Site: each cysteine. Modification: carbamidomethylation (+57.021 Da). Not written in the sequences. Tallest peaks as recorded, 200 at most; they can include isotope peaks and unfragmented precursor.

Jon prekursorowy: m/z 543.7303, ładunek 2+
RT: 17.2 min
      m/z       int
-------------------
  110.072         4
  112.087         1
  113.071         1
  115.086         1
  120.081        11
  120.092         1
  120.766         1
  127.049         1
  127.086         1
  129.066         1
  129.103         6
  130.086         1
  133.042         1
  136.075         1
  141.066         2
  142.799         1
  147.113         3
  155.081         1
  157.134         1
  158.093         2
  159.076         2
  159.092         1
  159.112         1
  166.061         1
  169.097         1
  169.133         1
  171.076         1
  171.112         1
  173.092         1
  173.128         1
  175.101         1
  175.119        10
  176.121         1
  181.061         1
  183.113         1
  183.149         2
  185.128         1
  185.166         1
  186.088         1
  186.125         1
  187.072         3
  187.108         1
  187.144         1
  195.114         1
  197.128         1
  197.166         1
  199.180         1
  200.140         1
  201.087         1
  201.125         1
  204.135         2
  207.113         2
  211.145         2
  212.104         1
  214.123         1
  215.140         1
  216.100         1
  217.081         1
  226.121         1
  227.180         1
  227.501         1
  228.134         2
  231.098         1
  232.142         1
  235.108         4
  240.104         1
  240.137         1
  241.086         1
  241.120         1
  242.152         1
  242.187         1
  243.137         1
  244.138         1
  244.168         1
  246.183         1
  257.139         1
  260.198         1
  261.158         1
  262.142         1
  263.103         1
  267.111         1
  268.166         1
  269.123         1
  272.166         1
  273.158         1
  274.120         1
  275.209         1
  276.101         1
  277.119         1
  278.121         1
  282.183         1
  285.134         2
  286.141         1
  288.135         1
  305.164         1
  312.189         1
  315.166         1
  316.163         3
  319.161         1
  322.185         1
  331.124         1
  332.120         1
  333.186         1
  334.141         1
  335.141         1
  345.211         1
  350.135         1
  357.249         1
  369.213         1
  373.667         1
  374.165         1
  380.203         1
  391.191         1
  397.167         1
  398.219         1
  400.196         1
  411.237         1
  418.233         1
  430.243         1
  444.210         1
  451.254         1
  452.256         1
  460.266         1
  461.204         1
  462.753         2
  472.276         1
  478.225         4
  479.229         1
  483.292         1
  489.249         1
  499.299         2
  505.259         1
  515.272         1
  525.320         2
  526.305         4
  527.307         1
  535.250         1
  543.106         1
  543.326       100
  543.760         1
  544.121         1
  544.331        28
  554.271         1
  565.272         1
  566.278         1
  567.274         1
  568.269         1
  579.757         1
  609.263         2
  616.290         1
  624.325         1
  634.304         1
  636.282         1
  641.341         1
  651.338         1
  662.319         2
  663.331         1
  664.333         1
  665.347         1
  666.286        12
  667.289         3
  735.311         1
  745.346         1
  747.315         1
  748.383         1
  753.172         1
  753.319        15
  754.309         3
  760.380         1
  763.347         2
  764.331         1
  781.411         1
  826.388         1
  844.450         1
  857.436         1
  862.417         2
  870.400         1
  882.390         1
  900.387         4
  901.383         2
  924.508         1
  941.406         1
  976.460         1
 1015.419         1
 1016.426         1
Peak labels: 175.12 is y_1+; 391.19 is y_3+; 478.23 is y_4+; 609.26 is y_5+; 666.29 is y_6+; 753.32 is y_7+; 900.39 is y_8+; 1015.42 is y_9+; 187.07 is b_2+; 334.14 is b_3+; 158.09 is y_1-NH3+; 374.17 is y_3-NH3+; 461.20 is y_4-NH3+; 735.31 is y_7-H2O+; 882.39 is y_8-H2O+; 159.08 is a_2+; 207.11 is internal FS-CO; 217.08 is internal SE; 235.11 is internal FS; 263.10 is internal DF; 276.10 is internal SGM; 350.14 is internal DFS; 112.09 is imm(R-NH3); 120.08 is imm(F); 176.12 is y_1+ isotope; 479.23 is y_4+ isotope; 667.29 is y_6+ isotope; 901.38 is y_8+ isotope; 1016.43 is y_9+ isotope
Suggested sequence: ADFSGMSSER
Certainty: 99%
PTMs: none; Monoisotopic mass: 1085.4448 Da; Error: +1.2 ppm; Matched intensity: 25%; Cleavages seen: 8 of 9; Source protein: Serpin B10 (SERPINB10, A5PJK0); Position in protein: 320-329; Precursor neutral mass: 1085.446 Da; Stretches of unproven order: S8-E9

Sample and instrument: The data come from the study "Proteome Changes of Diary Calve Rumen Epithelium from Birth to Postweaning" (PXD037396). Species sampled: Bos taurus. Recorded for this sample: strain: Holstein; material: rumen epithelium. Protease: trypsin. Fragmentation was carried out by HCD, with Q Exactive HF as the instrument.